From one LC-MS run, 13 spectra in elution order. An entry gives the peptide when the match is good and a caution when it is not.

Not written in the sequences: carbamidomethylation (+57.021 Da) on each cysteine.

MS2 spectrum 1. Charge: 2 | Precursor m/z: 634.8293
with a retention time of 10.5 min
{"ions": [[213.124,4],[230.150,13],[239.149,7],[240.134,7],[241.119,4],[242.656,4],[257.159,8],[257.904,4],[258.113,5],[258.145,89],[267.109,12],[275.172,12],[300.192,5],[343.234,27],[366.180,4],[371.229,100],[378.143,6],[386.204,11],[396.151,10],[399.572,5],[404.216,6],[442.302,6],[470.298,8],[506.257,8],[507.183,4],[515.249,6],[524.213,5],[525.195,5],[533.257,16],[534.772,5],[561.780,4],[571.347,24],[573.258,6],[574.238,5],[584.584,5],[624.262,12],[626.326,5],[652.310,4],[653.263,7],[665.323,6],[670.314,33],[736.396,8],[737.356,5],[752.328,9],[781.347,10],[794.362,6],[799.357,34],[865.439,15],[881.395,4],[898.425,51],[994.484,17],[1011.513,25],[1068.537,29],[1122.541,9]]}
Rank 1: K(+72.02)GIVEHEEQK (90%)
Theoretical neutral mass: 1267.6408 Da
Precursor error: +2.5 ppm
Explained intensity: 83%
Fragment matches: a_2 at 230.150, b_2-18 at 240.134, b_2-17 at 241.119, y_2-18 at 257.159, b_2 at 258.145, EH internal at 267.109, y_2 at 275.172, a_3 at 343.234, VEH internal at 366.180, b_3 at 371.229, EHE-18 internal at 378.143, y_3-18 at 386.204, EHE internal at 396.151, y_3 at 404.216, a_4 at 442.302, b_4 at 470.298, y_8^2+ at 506.257, y_4-18 at 515.249, HEEQ internal at 524.213, EHEE internal at 525.195, y_4 at 533.257, y_9^2+ at 534.772, b_9^2+ at 561.780, y_5-18 at 652.310, y_5 at 670.314, b_6 at 736.396, y_6-18 at 781.347, y_6 at 799.357, b_7 at 865.439, y_7-17 at 881.395, y_7 at 898.425, b_8 at 994.484, y_8 at 1011.513, y_9 at 1068.537, b_9 at 1122.541

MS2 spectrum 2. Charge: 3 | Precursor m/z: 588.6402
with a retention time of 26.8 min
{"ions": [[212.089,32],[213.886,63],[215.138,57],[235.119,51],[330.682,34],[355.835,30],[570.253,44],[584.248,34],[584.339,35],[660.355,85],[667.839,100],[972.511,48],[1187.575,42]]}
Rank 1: VSLEPHQGPGTPESK(+72.02)K as its M+1 isotope (35%)
Fragment matches: PH internal at 235.119, y_5^2+ at 330.682, y_5 at 660.355, y_12^2+ at 667.839, y_9 at 972.511

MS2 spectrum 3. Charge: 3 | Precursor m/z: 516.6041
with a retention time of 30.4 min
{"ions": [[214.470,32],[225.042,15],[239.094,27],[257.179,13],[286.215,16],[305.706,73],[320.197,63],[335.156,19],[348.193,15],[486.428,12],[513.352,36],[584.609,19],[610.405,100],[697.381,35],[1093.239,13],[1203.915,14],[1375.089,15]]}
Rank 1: K(+72.02)FSAGGDSDPPLKR as its M+1 isotope (40%)
Fragment matches: y_4^2+ at 257.179, y_5^2+ at 305.706, a_2 at 320.197, b_2 at 348.193, y_4 at 513.352, y_5 at 610.405

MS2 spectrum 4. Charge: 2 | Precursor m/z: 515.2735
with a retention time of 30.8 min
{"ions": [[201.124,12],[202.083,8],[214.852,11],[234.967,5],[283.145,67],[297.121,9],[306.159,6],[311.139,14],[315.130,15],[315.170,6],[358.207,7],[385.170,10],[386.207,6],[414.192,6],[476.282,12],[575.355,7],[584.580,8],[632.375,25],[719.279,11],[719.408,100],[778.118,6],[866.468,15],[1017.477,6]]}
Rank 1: YFSGVTK(+72.02)R (90%)
Theoretical neutral mass: 1028.5291 Da
Precursor error: +3.3 ppm
Explained intensity: 70%
Fragment matches: VT internal at 201.124, a_2 at 283.145, b_2 at 311.139, y_2-17 at 358.207, y_3 at 476.282, y_4 at 575.355, y_5 at 632.375, y_6 at 719.408, y_7 at 866.468

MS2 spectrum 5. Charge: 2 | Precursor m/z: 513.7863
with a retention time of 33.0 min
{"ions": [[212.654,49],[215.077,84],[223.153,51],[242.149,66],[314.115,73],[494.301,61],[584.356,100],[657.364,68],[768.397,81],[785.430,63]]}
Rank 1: LQQYK(+72.02)FK (70%); or LQQYKFK(+72.02) (15%)
The peaks do not settle the modification site.
Fragment matches (best match): b_2 at 242.149, y_3 at 494.301, y_4 at 657.364, y_5-17 at 768.397, y_5 at 785.430

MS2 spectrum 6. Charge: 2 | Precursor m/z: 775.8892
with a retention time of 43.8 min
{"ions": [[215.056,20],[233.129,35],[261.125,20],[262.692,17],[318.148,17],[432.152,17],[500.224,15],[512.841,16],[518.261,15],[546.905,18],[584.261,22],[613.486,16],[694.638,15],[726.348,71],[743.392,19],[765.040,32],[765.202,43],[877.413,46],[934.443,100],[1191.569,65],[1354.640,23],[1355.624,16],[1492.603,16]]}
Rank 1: VPYGK(+72.02)GPSFNQER (40%)
Fragment matches: PY-28 internal at 233.129, PY internal at 261.125, PYGK(+72.02) internal at 518.261, y_12^2+ at 726.348, y_7 at 877.413, y_8 at 934.443, y_10 at 1191.569, y_11 at 1354.640

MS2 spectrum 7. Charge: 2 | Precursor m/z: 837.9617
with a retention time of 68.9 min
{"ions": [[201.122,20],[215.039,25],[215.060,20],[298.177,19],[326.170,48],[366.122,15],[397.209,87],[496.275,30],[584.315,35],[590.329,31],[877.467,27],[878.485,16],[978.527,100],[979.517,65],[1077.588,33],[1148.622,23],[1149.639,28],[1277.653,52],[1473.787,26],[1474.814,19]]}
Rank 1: TVPVEAVTSK(+72.02)TSNIR as its M+1 isotope (90%)
Theoretical neutral mass: 1672.8996 Da
Explained intensity: 74%
Fragment matches: b_2 at 201.122, b_3 at 298.177, PVE internal at 326.170, PVEA internal at 397.209, PVEAV internal at 496.275, b_11-18^2+ at 584.315, y_5 at 590.329, y_7 at 877.467, y_8 at 978.527, y_9 at 1077.588, y_10 at 1148.622, y_11 at 1277.653, y_13 at 1473.787

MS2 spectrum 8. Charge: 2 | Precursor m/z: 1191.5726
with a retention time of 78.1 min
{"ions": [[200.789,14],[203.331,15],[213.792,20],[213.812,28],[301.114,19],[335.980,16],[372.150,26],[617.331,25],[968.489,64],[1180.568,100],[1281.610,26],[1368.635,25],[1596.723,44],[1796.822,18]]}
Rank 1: IGGDAATTVNNSTPDFGFGGQK(+72.02)R (40%)
Fragment matches: GGDA internal at 301.114, y_5 at 617.331, y_8 at 968.489, y_10 at 1180.568, y_11 at 1281.610, y_12 at 1368.635, y_14 at 1596.723, y_16 at 1796.822

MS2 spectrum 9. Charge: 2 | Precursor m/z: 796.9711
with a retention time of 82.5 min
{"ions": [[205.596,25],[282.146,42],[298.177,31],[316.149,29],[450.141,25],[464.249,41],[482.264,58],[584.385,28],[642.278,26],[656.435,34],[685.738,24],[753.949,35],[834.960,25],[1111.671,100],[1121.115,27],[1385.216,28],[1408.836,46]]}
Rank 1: SPPLSPVGTTPVK(+72.02)LK (35%)
Fragment matches: b_3 at 282.146, PLS internal at 298.177, b_5-18 at 464.249, b_5 at 482.264, y_5 at 656.435, y_10 at 1111.671, y_13 at 1408.836

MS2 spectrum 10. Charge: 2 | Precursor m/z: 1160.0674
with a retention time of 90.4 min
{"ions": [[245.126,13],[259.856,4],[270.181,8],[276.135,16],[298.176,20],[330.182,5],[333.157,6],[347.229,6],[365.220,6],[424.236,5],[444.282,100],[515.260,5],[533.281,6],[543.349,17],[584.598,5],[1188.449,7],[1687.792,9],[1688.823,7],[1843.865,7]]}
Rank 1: VTFQGVGDEEDEDEIIVPK(+72.02)K (40%)
Fragment matches: PK(+72.02)-28 internal at 270.181, FQ internal at 276.135, PK(+72.02) internal at 298.176, b_3-18 at 330.182, FQG internal at 333.157, y_2 at 347.229, y_3 at 444.282, b_5-18 at 515.260, y_4 at 543.349, y_14 at 1687.792, y_16 at 1843.865

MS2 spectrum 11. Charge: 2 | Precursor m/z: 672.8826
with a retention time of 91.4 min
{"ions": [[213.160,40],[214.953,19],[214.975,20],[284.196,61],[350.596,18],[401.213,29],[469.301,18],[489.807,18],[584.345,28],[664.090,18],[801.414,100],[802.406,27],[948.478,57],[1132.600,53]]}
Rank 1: IVALFPK(+72.02)DVDR (40%)
Fragment matches: b_2 at 213.160, b_3 at 284.196, y_6^2+ at 401.213, y_6 at 801.414, y_7 at 948.478, y_9 at 1132.600

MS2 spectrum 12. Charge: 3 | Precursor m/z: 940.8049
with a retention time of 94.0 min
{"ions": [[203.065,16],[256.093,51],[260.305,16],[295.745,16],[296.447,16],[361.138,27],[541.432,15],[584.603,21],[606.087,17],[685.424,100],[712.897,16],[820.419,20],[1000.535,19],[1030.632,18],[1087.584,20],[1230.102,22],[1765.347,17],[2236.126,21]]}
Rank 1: DSASPSTSSFCLGVSVAASSHVPIQK(+72.02)K as its M+1 isotope (35%)
Fragment matches: b_2 at 203.065, b_3-18 at 256.093, b_4 at 361.138, y_5 at 685.424, y_18^2+ at 1000.535, y_20^2+ at 1087.584

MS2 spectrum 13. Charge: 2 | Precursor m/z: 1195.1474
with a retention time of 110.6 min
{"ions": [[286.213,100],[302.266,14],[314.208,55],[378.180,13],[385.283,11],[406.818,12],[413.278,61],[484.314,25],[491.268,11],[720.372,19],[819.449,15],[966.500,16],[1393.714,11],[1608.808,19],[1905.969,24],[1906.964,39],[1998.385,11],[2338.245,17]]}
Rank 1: K(+72.02)IVAPTVSQINAEFVTQLACK (90%)
Theoretical neutral mass: 2388.2723 Da
Precursor error: +3.3 ppm
Explained intensity: 88%
Fragment matches: a_2 at 286.213, b_2 at 314.208, y_3 at 378.180, a_3 at 385.283, b_3 at 413.278, b_4 at 484.314, y_4 at 491.268, y_6 at 720.372, y_7 at 819.449, y_8 at 966.500, y_12 at 1393.714, y_14 at 1608.808, y_17 at 1905.969, y_17 13C at 1906.964

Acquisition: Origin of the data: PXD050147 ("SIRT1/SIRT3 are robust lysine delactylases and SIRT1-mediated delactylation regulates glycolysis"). The sample originates from Homo sapiens. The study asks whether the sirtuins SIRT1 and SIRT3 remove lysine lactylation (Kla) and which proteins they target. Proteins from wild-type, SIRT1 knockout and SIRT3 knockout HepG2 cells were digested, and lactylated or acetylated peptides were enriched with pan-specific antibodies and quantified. Sample conditions: strain: HepG2; material: cells; health: hepatoblastoma; genotype: wild type; extract: lysine lactylation peptide enrichment (pan anti-Kla). Protein cleavage by trypsin. Note that the data were acquired on Q Exactive HF with HCD fragmentation.